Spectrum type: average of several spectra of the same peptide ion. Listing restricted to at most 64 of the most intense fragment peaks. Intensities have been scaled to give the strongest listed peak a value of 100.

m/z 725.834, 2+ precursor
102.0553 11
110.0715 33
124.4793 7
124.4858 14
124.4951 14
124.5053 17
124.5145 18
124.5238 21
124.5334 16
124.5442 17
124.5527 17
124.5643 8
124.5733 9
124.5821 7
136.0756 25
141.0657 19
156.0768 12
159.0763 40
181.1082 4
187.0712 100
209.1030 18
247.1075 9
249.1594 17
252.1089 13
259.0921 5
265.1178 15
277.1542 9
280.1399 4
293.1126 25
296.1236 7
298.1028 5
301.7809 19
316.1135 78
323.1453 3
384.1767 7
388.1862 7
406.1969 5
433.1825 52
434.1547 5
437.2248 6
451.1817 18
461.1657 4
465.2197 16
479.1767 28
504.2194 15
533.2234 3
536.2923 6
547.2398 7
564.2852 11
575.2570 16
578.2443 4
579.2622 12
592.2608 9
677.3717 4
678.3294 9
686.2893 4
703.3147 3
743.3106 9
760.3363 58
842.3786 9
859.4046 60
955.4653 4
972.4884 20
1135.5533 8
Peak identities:
mz,ion
296.1236,y2
433.1825,y3
504.2194,y4
575.2570,y5
703.3147,y6
760.3363,y7
859.4046,y8
972.4884,y9
1135.5533,y10
187.0712,b2
316.1135,b3
479.1767,b4
592.2608,b5
686.2893,y6-NH3
743.3106,y7-NH3
842.3786,y8-NH3
955.4653,y9-NH3
298.1028,b3-H2O
461.1657,b4-H2O
159.0763,a2
451.1817,a4
181.1082,int. AH-CO
209.1030,int. AH
249.1594,int. YI-CO
252.1089,int. HN
259.0921,int. EE
265.1178,int. EY-CO
277.1542,int. YI
280.1399,int. AAH
293.1126,int. EY
323.1453,int. AHN
388.1862,int. EYI-H2O
406.1969,int. EYI
102.0553,imm(E)
110.0715,imm(H)
136.0756,imm(Y)
Call: GEEYIVGQAAHNY
Confidence: high
Could also be: -
PTMs: none | Calculated mass: 1449.6525 Da | Matched intensity: 70% | Protein's organism: Escherichia coli

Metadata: The biological material was derived from Escherichia coli. Peptide fragmentation: HCD.